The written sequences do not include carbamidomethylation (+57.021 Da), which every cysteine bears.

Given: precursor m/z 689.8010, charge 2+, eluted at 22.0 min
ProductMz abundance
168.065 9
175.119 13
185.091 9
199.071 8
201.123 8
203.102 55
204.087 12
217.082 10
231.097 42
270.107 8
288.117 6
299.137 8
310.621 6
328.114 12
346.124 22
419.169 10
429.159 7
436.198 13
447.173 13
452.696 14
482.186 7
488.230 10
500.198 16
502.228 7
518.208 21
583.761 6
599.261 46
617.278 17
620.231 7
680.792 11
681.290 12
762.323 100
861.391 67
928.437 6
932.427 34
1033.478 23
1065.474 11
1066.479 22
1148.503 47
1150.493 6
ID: TEDTAVYYCTR
Conf.: 0.99
Precursor mass error: +0.3 ppm | Share of listed intensity explained: 81% | Backbone bonds with an ion: 8 of 10 | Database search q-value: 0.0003 | Observed mass: 1377.587 Da | Residues the ladder does not order: T1-E2, C9-T10
Assignments:
y1	175.12
internal-DT-H2O	199.07
a2	203.10
internal-DT	217.08
b2	231.10
internal-DTA-H2O	270.11
internal-DTA	288.12
b3-H2O	328.11
b3	346.12
y3-NH3	419.17
b4-H2O	429.16
y3	436.20
b4	447.17
b5-H2O	500.20
b5	518.21
y4	599.26
b6	617.28
precursor-H2O++	680.79
precursor-NH3++	681.29
y5	762.32
y6	861.39
y7	932.43
y8	1033.48
y9	1148.50

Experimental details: Sample conditions: material: plasma. Proteolytic enzyme: trypsin. Fragmentation was done with HCD.